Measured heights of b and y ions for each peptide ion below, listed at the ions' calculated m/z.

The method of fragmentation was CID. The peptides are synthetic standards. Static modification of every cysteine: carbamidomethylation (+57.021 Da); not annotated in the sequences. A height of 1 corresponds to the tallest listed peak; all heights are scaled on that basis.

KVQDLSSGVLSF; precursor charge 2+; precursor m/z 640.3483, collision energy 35
[228.171,0.013] b2
[253.118,0.426] y2
[356.229,0.066] b3
[366.202,0.218] y3
[379.706,0.001] b7++
[408.217,0.009] b8++
[457.751,0.083] b9++
[465.271,0.018] y4
[471.256,0.064] b4
[514.293,0.262] b10++
[522.292,0.044] y5
[557.809,1.000] b11++
[584.340,0.533] b5
[609.324,0.198] y6
[671.372,0.244] b6
[696.356,0.414] y7
[758.404,0.080] b7
[809.440,0.039] y8
[815.426,0.043] b8
[914.494,0.689] b9
[924.467,0.072] y9
[1027.578,0.823] b10
[1052.526,0.022] y10
[1114.610,0.133] b11
[1151.594,0.001] y11

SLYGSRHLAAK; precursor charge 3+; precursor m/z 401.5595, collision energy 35
[147.113,0.020] y1
[201.123,0.282] b2
[218.150,0.016] y2
[270.169,0.006] y5++
[289.187,0.024] y3
[348.219,0.006] y6++
[391.735,0.040] y7++
[402.271,0.002] y4
[420.246,0.529] y8++
[457.746,0.022] b8++
[493.264,0.115] b9++
[501.778,1.000] y9++
[508.240,0.003] b5
[528.783,0.056] b10++
[539.330,0.009] y5
[558.320,0.077] y10++
[664.341,0.003] b6
[695.431,0.001] y6
[782.463,0.001] y7
[801.400,0.004] b7
[839.485,0.001] y8
[914.484,0.001] b8
[985.521,0.001] b9

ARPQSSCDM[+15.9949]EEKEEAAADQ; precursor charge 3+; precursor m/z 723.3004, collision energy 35
[227.132,0.009] b4++
[228.146,0.009] b2
[262.103,0.094] y2
[314.164,0.001] b6++
[325.198,0.001] b3
[333.140,0.055] y3
[394.179,0.003] b7++
[404.178,0.041] y4
[451.693,0.006] b8++
[453.257,0.007] b4
[475.215,0.029] y5
[495.722,0.004] y9++
[525.211,0.006] b9++
[540.289,0.005] b5
[560.244,0.004] y10++
[604.257,0.020] y6
[627.321,0.018] b6
[633.761,0.009] y11++
[654.253,0.024] b11++
[691.275,0.011] y12++
[718.301,0.001] b12++
[733.300,0.003] y7
[771.290,0.002] y13++
[782.822,0.048] b13++
[787.352,0.005] b7
[814.806,0.002] y14++
[847.343,0.142] b14++
[858.322,0.002] y15++
[861.395,0.014] y8
[882.862,0.301] b15++
[902.378,0.012] b8
[918.380,0.653] b16++
[922.351,0.010] y16++
[953.899,1.000] b17++
[970.878,0.037] y17++
[990.437,0.009] y9
[1011.412,0.760] b18++
[1049.414,0.003] b9
[1119.480,0.002] y10
[1178.457,0.003] b10
[1266.515,0.001] y11
[1307.499,0.008] b11
[1381.542,0.001] y12
[1435.594,0.001] b12

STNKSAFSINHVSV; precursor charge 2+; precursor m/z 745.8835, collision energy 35
[303.130,0.014] b3
[304.187,0.012] y3
[378.206,0.009] y7++
[412.201,0.003] b8++
[431.225,0.048] b4
[441.246,0.046] y4
[487.259,0.007] y9++
[518.257,0.050] b5
[525.764,0.010] b10++
[555.289,0.132] y5
[589.294,0.066] b6
[594.294,0.686] b11++
[594.822,0.686] y11++
[643.828,1.000] b12++
[651.844,0.058] y12++
[668.373,0.048] y6
[687.344,0.346] b13++
[702.367,0.033] y13++
[736.362,0.328] b7
[755.405,0.097] y7
[823.394,0.039] b8
[902.473,0.140] y8
[936.479,0.137] b9
[973.510,0.097] y9
[1050.521,0.128] b10
[1060.542,0.228] y10
[1187.580,0.056] b11
[1188.637,0.054] y11
[1286.649,0.012] b12
[1302.680,0.005] y12
[1373.681,0.001] b13
[1403.728,0.001] y13

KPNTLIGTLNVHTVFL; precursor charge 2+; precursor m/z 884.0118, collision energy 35
[279.170,0.014] y2
[340.198,0.034] b3
[378.239,0.008] y3
[413.245,0.037] b8++
[441.246,0.072] b4
[479.286,0.023] y4
[522.298,0.037] y9++
[554.330,0.109] b5
[576.343,0.048] b11++
[607.351,0.049] y11++
[616.345,0.163] y5
[644.872,0.122] b12++
[667.414,0.168] b6
[695.396,0.439] b13++
[714.417,0.062] y13++
[715.414,0.058] y6
[724.435,0.085] b7
[744.930,0.862] b14++
[771.438,0.138] y14++
[818.464,1.000] b15++
[819.964,0.221] y15++
[825.483,0.089] b8
[829.457,0.101] y7
[938.567,0.073] b9
[942.541,0.037] y8
[1043.588,0.030] y9
[1052.610,0.051] b10
[1100.610,0.163] y10
[1151.678,0.290] b11
[1213.694,0.091] y11
[1288.737,0.087] b12
[1326.778,0.023] y12
[1389.785,0.013] b13
[1427.826,0.011] y13
[1488.853,0.023] b14
[1541.869,0.019] y14
[1638.921,0.016] y15